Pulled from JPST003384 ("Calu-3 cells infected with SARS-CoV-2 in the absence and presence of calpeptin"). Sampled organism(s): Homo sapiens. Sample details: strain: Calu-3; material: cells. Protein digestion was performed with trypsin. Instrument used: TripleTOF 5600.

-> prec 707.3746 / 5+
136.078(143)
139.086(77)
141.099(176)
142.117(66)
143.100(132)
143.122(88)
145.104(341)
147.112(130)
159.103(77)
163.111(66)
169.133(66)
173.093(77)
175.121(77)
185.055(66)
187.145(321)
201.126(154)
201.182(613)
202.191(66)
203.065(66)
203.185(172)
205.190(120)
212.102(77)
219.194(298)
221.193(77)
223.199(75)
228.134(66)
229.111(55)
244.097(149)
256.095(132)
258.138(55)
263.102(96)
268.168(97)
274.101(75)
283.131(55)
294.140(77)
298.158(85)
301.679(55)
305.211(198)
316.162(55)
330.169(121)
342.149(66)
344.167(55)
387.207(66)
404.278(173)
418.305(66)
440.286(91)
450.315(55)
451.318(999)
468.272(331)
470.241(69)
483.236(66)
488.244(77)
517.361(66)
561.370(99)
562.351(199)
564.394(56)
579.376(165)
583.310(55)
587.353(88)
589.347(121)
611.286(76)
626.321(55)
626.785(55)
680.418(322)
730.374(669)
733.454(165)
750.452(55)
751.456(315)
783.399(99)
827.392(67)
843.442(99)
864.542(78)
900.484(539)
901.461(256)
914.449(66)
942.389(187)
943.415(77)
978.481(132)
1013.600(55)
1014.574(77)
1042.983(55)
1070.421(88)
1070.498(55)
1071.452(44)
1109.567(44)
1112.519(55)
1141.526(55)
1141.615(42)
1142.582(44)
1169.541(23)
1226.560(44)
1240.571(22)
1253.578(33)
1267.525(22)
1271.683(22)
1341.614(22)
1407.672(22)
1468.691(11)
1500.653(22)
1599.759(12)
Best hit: [iTRAQ8plex]-YFDLGLPNRDQTDDQVTIDSALATQK[iTRAQ8plex]
Confidence in the match: fairly confident, 90%
Chemical formula: C140[13C]14H246N40[15N]2O52
Protein match: Isocitrate dehydrogenase [NADP], mitochondrial (IDH2, P48735)
Position in protein: 81-106
Organism: Homo sapiens
Precursor neutral mass: 3531.837 Da
Order not fixed by the main ion series: F2-D3, L6-A21
Peak assignments:
immonium Y	136.078
internal DSA	274.101
whole tag	305.211
a(1)	440.286
y(1)	451.318
b(1)	468.272
y(2)-NH3	562.351
y(2)	579.376
a(2)	587.353
internal PNRDQ	611.286
y(3)	680.418
b(3)	730.374
y(4)-H2O	733.454
y(4)	751.456
b(4)	843.442
y(5)	864.542
b(5)	900.484